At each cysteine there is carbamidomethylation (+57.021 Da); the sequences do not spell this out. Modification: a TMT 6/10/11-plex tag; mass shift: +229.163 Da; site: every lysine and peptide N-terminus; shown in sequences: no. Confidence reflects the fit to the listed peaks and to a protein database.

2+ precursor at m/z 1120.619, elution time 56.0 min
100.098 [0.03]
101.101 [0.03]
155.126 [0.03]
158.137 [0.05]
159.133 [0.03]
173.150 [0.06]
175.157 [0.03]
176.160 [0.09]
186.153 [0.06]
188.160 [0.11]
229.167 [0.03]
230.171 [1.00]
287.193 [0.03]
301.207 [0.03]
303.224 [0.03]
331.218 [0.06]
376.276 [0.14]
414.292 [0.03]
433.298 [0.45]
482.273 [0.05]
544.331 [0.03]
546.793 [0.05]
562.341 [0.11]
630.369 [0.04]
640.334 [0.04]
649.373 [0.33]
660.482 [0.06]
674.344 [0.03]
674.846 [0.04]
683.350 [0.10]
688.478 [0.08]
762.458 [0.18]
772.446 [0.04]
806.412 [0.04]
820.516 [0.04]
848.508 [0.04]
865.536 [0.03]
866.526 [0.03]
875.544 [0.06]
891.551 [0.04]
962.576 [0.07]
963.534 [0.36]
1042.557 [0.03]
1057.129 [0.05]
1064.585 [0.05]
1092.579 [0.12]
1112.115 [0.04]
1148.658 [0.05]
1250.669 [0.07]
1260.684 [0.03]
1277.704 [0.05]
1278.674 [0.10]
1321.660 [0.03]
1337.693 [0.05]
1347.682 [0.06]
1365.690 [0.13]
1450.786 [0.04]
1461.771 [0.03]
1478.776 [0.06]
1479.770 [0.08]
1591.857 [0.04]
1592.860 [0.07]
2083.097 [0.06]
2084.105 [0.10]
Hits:
- TKCDEWSIISEGK (confidence 99%)
Modifications: only the fixed ones
Calculated mass: 2239.2127 Da
Bonds covered: 12 of 12
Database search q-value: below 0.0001
Precursor neutral mass: 2239.223 Da
Order not shown by the fragments: none
Peak labels:
230.171  whole tag
303.224  a1
331.218  b1
376.276  y1
433.298  y2
544.331  y3-H2O
562.341  y3
649.373  y4
660.482  a2
674.344  b7-H2O 2+
674.846  b7-H2O 2+ 13C
683.350  b7 2+
688.478  b2
762.458  y5
820.516  a3
848.508  b3
875.544  y6
962.576  y7
963.534  b4
1064.585  a5
1092.579  b5
1148.658  y8
1277.704  y9
1337.693  a7
1347.682  b7-H2O
1365.690  b7
1450.786  a8
1478.776  b8
1479.770  b8 13C
1591.857  b9
1592.860  b9 13C

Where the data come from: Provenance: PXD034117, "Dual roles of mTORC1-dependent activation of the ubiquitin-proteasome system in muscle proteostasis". The sample derives from Mus musculus. Experimental condition: material: skeletal muscle. Digestion was done with trypsin. The spectra were recorded on Q Exactive HF.